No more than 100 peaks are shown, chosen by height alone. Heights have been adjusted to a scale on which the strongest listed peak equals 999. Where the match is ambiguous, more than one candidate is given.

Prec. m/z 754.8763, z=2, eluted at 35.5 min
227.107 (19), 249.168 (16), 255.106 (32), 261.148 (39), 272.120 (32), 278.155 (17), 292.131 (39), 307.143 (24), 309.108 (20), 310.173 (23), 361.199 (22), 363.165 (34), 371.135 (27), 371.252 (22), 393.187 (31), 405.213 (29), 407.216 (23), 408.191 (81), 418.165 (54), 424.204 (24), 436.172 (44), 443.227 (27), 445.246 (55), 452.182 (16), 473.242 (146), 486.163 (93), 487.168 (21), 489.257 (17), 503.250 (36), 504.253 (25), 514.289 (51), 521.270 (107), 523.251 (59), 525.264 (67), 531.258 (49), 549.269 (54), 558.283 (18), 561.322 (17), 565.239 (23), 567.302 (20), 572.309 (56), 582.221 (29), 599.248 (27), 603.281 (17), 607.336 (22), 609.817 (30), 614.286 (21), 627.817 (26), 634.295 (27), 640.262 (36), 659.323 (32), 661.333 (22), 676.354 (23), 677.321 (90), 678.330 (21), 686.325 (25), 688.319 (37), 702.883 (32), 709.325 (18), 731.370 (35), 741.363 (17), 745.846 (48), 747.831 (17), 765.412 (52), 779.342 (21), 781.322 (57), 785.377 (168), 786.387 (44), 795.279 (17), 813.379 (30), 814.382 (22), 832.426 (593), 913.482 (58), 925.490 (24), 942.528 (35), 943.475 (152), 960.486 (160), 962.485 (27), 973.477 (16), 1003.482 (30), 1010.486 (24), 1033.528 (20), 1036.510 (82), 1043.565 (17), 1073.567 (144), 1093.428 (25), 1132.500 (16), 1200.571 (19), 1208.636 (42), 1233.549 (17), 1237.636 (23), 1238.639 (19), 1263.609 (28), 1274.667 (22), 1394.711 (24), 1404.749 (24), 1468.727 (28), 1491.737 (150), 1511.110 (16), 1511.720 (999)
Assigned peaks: 310.173 y2, 473.242 y3, 572.309 y4, 832.426 y6, 960.486 y7, 1073.567 y8, 549.269 b6, 677.321 b7, 1036.510 b10, 255.106 b4-H2O, 531.258 b6-H2O, 659.323 b7-H2O, 521.270 a6, 292.131 int. GAY, 405.213 int. YLQ, 678.330 b7 13C
Top hit: GSGAYLQPYVYYK (confidence 99%)
Error: +2.2 ppm
Cleavages seen: 6 of 12
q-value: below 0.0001
Residues whose order the peaks leave open: G1-Y5, P8-Y9, Y12-K13

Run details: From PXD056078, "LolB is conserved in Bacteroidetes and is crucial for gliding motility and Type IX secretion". This sample is of Flavobacterium johnsoniae origin. The proteins had been digested by trypsin. Measured on timsTOF Pro.